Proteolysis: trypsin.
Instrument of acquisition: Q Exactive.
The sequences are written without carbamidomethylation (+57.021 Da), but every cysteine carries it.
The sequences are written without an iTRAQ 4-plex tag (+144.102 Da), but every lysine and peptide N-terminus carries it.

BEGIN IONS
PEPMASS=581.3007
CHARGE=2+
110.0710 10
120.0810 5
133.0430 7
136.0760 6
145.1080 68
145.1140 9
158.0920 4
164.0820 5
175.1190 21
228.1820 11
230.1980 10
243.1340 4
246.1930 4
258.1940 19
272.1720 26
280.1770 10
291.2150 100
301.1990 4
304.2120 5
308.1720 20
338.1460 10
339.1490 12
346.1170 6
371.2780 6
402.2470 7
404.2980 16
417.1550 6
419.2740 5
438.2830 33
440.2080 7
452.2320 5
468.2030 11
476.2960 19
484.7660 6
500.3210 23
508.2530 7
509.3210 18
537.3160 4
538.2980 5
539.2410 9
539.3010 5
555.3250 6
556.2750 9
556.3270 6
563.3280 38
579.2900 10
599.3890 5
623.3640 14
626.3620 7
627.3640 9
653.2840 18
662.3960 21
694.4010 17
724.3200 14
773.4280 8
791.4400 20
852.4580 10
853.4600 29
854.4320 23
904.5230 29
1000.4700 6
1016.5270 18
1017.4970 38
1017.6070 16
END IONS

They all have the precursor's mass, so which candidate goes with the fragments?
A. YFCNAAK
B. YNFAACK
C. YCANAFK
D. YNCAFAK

C, namely YCANAFK.

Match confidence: 99%
Matched peaks: 120.0810 immonium F, 133.0430 immonium C(cam), 136.0760 immonium Y, 145.1080 tag ion, 280.1770 a1, 291.2150 y1, 308.1720 b1, 346.1170 internal CAN, 417.1550 internal CANA, 438.2830 y2, 440.2080 a2, 468.2030 b2, 509.3210 y3, 539.2410 b3, 623.3640 y4, 653.2840 b4, 694.4010 y5, 724.3200 b5, 854.4320 y6